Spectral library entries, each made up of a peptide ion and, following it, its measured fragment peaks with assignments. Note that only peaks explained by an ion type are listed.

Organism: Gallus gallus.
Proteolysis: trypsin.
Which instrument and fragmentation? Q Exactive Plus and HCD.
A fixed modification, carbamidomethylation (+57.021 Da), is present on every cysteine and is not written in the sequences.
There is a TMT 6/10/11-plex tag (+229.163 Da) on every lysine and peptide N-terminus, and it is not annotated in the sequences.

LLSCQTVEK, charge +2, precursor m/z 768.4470
102.056 3 E immonium
230.170 100 cleaved tag
315.258 23 a1
343.254 41 b1
376.275 44 y1
428.346 3 a2
456.337 27 b2
505.319 20 y2
543.370 12 b3
604.391 8 y3
675.408 4 a4
685.390 4 b4-H2O
703.400 3 b4
705.429 8 y4
759.431 19 precursor-H2O(2+)
816.474 4 y5-NH3
831.456 9 b5
833.484 7 y5
914.503 3 b6-H2O
932.505 9 b6
993.521 10 y6
1031.570 7 b7
1062.533 4 y7-H2O
1063.536 4 y7-NH3
1080.548 22 y7
1160.620 15 b8
1193.636 22 y8
P(correct): 99%

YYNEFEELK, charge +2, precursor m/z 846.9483
120.081 10 F immonium
136.076 24 Y immonium
230.170 100 cleaved tag
365.238 11 a1
376.274 52 y1
393.232 21 b1
489.358 26 y2
618.405 8 y3
670.347 9 b3
747.436 12 y4
799.380 15 b4
837.938 9 precursor-H2O(2+)
894.506 12 y5
1006.517 15 y6-NH3
1047.494 7 a6
1075.512 10 b6
1137.596 7 y7
1204.527 14 b7
1300.637 11 y8
P(correct): 99%

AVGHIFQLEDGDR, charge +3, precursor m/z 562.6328
101.072 5 Q immonium
102.055 3 E immonium
110.072 100 H immonium
112.087 5 R-NH3 immonium
120.081 26 F immonium
158.092 7 y1-NH3
175.119 48 y1
230.170 25 cleaved tag
273.120 3 y2-NH3
273.213 5 a1
276.135 9 int(FQ)
297.681 93 b4(2+)
301.207 12 b1
330.143 3 y3-NH3
347.167 49 y3
354.224 21 b5(2+)
372.282 3 a2
389.217 3 int(IFQ)
400.275 13 b2
407.688 3 y7-H2O(2+)
427.759 8 b6(2+)
445.168 3 y4-NH3
457.297 97 b3
462.193 13 y4
491.789 6 b7(2+)
566.361 28 a4
573.231 4 y5-H2O
591.238 17 y5
594.356 84 b4
704.320 28 y6
707.442 9 b5
814.365 6 y7-H2O
815.351 14 y7-NH3
832.377 16 y7
854.508 3 b6
979.447 44 y8
1092.541 4 y9
P(correct): 99%

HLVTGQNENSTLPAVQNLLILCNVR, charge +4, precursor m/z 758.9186
101.071 17 Q immonium
141.102 19 int(PA-CO)
169.096 53 int(PA)
175.118 29 y1
199.179 12 int(LL-CO)
200.138 10 int(VQ-CO)
226.082 22 int(NE-H2O)
227.175 9 int(LL)
228.133 14 int(VQ)
230.170 22 cleaved tag
243.109 21 int(QN)
244.092 7 int(NE)
268.164 26 int(PAV)
342.175 8 int(VQN)
356.192 9 int(QNL)
367.228 24 b1
388.229 11 y3
396.223 22 int(PAVQ)
433.257 15 b6(2+)
480.311 32 b2
490.277 19 b7(2+)
510.264 17 int(PAVQN)
548.260 49 y4
554.800 49 b8(2+)
579.380 65 b3
603.311 17 b9-NH3(2+)
611.822 34 b9(2+)
623.351 16 int(PAVQNL)
646.330 19 b10-H2O(2+)
655.333 16 b10(2+)
661.343 85 y5
680.432 22 b4
696.855 68 b11-H2O(2+)
705.860 13 b11(2+)
737.454 14 b5
753.398 23 b12-H2O(2+)
762.409 10 b12(2+)
774.426 100 y6
846.447 9 b14(2+)
865.510 31 b6
887.511 85 y7
979.548 14 b7
1000.594 19 y8
1108.590 15 b8
1114.640 28 y9
1242.700 13 y10
1523.788 12 b12
P(correct): 99%

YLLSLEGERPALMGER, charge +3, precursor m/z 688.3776
102.055 20 E immonium
112.087 20 R-NH3 immonium
136.075 14 Y immonium
158.092 21 y1-NH3
175.119 81 y1
187.070 14 int(EG)
201.122 9 int(LS)
230.170 83 cleaved tag
361.179 9 y3
365.236 18 a1
393.232 40 b1
456.736 10 y8-NH3(2+)
465.246 15 y8(2+)
492.220 9 y4
506.316 37 b2
558.283 64 y10(2+)
605.299 9 y5
619.400 26 b3
645.869 26 b9(2+)
676.336 10 y6
682.708 19 precursor-NH3(3+)
706.431 55 b4
722.854 10 y13(2+)
729.903 10 b11(2+)
755.380 8 y7-H2O
773.394 100 y7
779.397 21 y14(2+)
786.452 23 b12(2+)
801.494 10 b5-H2O
819.514 22 b5
835.943 24 y15(2+)
880.480 16 b14(2+)
912.455 12 y8-NH3
945.002 42 b15(2+)
948.562 26 b6
1098.530 25 y10-NH3
1427.673 13 y13-NH3
P(correct): 99%